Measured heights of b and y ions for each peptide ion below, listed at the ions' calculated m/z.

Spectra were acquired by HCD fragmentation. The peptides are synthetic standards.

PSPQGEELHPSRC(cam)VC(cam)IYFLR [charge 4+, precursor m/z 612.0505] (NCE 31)
735.871=1.00 y11^2; 754.370=0.94 y18^3; 185.092=0.35 b2; 1018.496=0.29 y16^2; 679.333=0.21 y16^3; 804.400=0.17 y12^2
783.381=0.17 y19^3; 722.019=0.11 y17^3; 1082.525=0.08 y17^2; 925.464=0.08 y14^2; 860.942=0.06 y13^2; 175.119=0.06 y1
536.603=0.06 y12^3; 598.335=0.06 y4; 490.916=0.05 y11^3; 574.297=0.04 y13^3; 838.394=0.04 b8; 687.344=0.03 y10^2
989.985=0.03 y15^2; 871.449=0.03 y6; 488.230=0.03 b9^2; 435.271=0.03 y3; 711.419=0.02 y5; 660.326=0.02 y15^3
617.312=0.01 y14^3; 596.267=0.01 b6; 288.203=0.01 y2; 410.203=0.01 b4; 299.671=0.01 y4^2

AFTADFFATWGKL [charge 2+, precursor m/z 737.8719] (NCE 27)
1256.631=1.00 y11; 219.113=0.92 b2; 1084.546=0.92 y9; 1155.583=0.67 y10; 822.451=0.64 y7; 503.298=0.62 y4
675.382=0.51 y6; 320.160=0.51 b3; 969.519=0.51 y8; 317.218=0.50 y3; 604.345=0.43 y5; 260.197=0.20 y2
506.225=0.17 b5; 653.293=0.15 b6; 391.198=0.14 b4; 628.819=0.12 y11^2; 132.102=0.10 y1; 702.353=0.08 y12^2
800.361=0.05 b7; 871.398=0.05 b8; 972.446=0.04 b9

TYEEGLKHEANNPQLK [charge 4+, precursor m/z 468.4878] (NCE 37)
485.308=1.00 y4; 265.118=0.91 b2; 147.113=0.46 y1; 243.158=0.45 y4^2; 260.197=0.44 y2; 388.255=0.13 y3
544.256=0.12 b9^2; 599.351=0.09 y5; 784.431=0.08 y7; 525.770=0.07 y9^2; 913.474=0.07 y8; 713.394=0.07 y6
394.161=0.06 b3; 674.870=0.06 y12^2; 1050.533=0.06 y9; 479.735=0.06 b8^2; 589.817=0.06 y10^2; 1087.505=0.05 b9
739.392=0.04 y13^2; 806.374=0.03 b14^2; 803.913=0.03 y14^2; 636.796=0.03 b11^2; 579.775=0.03 b10^2; 693.818=0.02 b12^2
495.232=0.02 b13^3; 1158.543=0.01 b10; 523.203=0.01 b4

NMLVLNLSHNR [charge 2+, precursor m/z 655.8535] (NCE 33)
853.464=1.00 y7; 359.175=0.81 b3; 952.532=0.69 y8; 246.091=0.66 b2; 740.380=0.58 y6; 1065.616=0.39 y9
513.253=0.24 y4; 626.337=0.17 y5; 458.243=0.13 b4; 175.119=0.13 y1; 533.312=0.10 y9^2; 426.221=0.09 y3
289.162=0.05 y2; 427.236=0.05 y7^2; 476.770=0.04 y8^2